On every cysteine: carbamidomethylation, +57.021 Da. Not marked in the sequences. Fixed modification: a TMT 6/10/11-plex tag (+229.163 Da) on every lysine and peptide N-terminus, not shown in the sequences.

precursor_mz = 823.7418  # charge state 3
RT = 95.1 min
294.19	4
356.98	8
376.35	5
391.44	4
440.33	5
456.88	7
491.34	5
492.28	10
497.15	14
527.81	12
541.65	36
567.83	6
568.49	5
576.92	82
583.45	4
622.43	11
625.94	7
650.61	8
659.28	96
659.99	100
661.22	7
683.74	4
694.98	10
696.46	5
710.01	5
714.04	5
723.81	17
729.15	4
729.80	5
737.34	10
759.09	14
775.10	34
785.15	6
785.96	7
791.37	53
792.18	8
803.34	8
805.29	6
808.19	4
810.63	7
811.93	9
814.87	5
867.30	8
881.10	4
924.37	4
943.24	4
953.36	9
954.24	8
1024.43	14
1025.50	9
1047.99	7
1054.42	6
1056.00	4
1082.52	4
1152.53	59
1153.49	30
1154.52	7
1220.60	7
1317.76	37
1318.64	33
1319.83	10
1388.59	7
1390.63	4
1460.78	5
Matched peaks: y1 376.35; y2 491.34; y3 622.43; y4 737.34; y6 953.36; y7 1024.43; y9 1220.60; y10 1317.76; y10++ 659.28; y11 1388.59; y11++ 694.98; b7++ 541.65; b8 1152.53; b8++ 576.92; b11++ 723.81; b12++ 759.09; b14++ 867.30; b15++ 924.37; b3-H3PO4 583.45; b6-H3PO4++ 456.88; b7-H3PO4++ 492.28; b8-H3PO4++ 527.81; b12-H3PO4++ 710.01; precursor-H3PO4+++ 791.37; y7 isotope 1025.50; b8 isotope 1153.49; y10 isotope 1318.64
Candidate peptides:
1. RQS(ph)ESIAAPPVASEDMDK (0.60)
2. RQSES(ph)IAAPPVASEDMDK (0.35)
The fragments leave the site open.
From protein: DmX-like protein 2 (Dmxl2, Q8BPN8)
Position in protein: 2392-2409

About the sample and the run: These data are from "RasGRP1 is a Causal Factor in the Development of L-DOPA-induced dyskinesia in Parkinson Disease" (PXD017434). The sample was obtained from Mus musculus. Sample conditions: material: striatum; treatment: L-DOPA; extract: phosphopeptide enrichment (Fe-NTA). Digestion was done with trypsin. Peptides were fragmented with CID and the spectra were recorded on Orbitrap Fusion. Fragments were measured at unit resolution, so match them within 0.5 m/z.